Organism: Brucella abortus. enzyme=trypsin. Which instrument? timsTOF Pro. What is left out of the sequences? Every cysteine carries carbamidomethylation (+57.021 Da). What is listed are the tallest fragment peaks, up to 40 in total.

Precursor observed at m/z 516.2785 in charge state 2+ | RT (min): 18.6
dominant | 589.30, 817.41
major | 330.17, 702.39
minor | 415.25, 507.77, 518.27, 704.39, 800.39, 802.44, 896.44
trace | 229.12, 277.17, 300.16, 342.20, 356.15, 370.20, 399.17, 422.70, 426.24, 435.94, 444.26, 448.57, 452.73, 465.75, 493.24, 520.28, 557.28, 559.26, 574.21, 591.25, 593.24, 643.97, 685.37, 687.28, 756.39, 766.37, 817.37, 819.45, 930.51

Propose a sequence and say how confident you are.
TLDIANQTR - secure, 99%

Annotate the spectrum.
- 817.41: y7
- 589.30: y5
- 330.17: b3
- 702.39: y6
- 518.27: y4
- 800.39: y7-NH3
- 507.77: prec-NH3++
- 930.51: y8
- 756.39: b7
- 229.12: int LD
- 465.75: y8++
- 342.20: int LDI

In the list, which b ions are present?
b3 and b7.

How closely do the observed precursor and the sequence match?
Calculated m/z 516.2776 implies an error of +1.7 ppm.